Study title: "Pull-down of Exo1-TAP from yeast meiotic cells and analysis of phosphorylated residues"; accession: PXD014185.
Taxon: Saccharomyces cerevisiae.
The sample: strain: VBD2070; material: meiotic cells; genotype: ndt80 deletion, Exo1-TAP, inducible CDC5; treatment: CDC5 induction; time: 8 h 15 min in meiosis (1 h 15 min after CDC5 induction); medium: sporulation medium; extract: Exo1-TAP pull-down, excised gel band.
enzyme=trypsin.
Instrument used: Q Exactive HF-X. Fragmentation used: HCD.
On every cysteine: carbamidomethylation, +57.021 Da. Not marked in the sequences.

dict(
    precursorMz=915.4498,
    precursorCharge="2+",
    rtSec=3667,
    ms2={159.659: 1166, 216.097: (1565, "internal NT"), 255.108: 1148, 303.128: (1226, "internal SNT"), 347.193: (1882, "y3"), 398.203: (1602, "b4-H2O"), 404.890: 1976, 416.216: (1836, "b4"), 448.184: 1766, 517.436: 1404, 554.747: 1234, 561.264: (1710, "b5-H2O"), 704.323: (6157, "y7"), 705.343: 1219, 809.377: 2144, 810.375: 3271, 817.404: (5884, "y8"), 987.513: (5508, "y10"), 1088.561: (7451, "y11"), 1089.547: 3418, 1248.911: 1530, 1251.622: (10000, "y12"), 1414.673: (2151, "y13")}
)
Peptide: ISNTYYTGILGNADAEK
Chance of being right: 90%
Formula: C80H124N20O29 | Precursor error: +0.4 ppm | Cleavages seen: 7 of 16 | Protein: Uncharacterized protein YBR225W (YBR225W, P38321) | Position in protein: 748-764 | Taxon: Saccharomyces cerevisiae | Stretches of unproven order: I1-T4, G8-I9, G11-D14, A15-K17